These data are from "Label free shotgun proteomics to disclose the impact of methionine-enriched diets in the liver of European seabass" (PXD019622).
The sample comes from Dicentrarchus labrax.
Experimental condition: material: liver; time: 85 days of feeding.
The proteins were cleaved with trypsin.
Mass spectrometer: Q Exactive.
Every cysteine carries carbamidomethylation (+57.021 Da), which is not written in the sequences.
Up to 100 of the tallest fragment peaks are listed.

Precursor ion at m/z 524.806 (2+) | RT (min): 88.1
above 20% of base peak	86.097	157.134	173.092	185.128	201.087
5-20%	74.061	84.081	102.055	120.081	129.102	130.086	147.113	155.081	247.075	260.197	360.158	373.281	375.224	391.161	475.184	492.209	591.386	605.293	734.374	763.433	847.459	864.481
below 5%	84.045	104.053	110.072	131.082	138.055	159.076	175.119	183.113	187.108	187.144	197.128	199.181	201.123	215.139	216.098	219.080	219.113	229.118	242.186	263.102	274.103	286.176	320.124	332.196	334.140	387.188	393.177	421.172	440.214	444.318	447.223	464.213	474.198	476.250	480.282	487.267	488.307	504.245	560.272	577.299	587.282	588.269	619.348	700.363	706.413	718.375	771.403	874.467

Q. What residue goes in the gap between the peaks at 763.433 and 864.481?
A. The spacing comes out at 101.048. That corresponds to threonine (T), residue mass 101.048.

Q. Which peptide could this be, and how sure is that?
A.
#1 AITGDFALIK: 0.99

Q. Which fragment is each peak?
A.
T immonium 74.061
K-17 immonium 84.081
L/I immonium 86.097
F immonium 120.081
y1-18 129.102
y1-17 130.086
int TG-28 131.082
y1 147.113
a2 157.134
int TG 159.076
b2 185.128
int IT-28 187.144
int IT-18 197.128
int IT 215.139
int FA 219.113
y2-18 242.186
y2 260.197
int DF 263.102
int TGD 274.103
b3 286.176
int GDF 320.124
int FAL 332.196
int DFA 334.140
y3 373.281
int ITGD 387.188
int GDFA 391.161
int TGDF 421.172
b5-18 440.214
y4 444.318
int DFAL 447.223
y9-18^2+ 480.282
a6 577.299
b6-18 587.282
y5 591.386
b6 605.293
y6 706.413
y7 763.433
b8-18 771.403
y8-17 847.459
y8 864.481
Probably co-isolated: AEIDMLDIK (2+, m/z 524.27): b2 201.087, y3 375.224, y4 488.307, y5 619.348, y6 734.374